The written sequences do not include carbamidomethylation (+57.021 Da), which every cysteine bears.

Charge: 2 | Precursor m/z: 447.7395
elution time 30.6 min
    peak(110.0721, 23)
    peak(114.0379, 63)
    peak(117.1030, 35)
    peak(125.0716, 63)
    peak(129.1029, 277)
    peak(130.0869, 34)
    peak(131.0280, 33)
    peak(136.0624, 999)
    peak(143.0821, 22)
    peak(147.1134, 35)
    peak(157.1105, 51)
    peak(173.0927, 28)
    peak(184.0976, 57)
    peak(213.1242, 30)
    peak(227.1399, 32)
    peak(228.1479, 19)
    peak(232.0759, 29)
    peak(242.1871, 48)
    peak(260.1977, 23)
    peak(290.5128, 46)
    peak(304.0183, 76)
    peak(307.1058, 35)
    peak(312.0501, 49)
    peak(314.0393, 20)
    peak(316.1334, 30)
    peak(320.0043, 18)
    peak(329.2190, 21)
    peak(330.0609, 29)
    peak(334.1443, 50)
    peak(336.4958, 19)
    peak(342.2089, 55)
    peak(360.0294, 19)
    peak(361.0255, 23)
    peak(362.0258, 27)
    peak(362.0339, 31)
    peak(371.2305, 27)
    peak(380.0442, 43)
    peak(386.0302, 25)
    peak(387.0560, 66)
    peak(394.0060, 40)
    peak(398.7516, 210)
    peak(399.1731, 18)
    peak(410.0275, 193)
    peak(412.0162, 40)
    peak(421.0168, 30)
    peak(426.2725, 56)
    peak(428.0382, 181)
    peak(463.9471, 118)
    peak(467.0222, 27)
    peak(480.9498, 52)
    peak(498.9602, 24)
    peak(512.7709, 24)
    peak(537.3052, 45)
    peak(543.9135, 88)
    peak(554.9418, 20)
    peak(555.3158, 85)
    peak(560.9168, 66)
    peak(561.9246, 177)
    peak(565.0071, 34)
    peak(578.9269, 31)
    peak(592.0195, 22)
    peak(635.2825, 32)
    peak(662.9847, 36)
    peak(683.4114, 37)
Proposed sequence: LKEPS(ph)IK (65%); else LKEPS(ph)LK (35%)
I/L variants: identical fragment masses.
Peak annotations, assuming the first: y1-H2O = 129.1029; y1-NH3 = 130.0869; y1 = 147.1134; b2 = 242.1871; y2 = 260.1977; y3-H3PO4 = 329.2190; y6-H3PO4++ = 342.2089; b3 = 371.2305; precursor-H3PO4++ = 398.7516; y4-H3PO4 = 426.2725; b5-H3PO4 = 537.3052; y5-H3PO4 = 555.3158; b5 = 635.2825; y6-H3PO4 = 683.4114

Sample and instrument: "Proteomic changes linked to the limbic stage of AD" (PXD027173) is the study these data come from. Sample from Homo sapiens. Sample details: material: brain tissue, perirhinal cortex; clinical group: Alzheimer's disease (Braak stage III-IV); extract: Fe(III)-IMAC phosphopeptide enrichment. The peptides come from proteins digested with trypsin. Acquisition details: instrument Q Exactive HF, fragmentation HCD.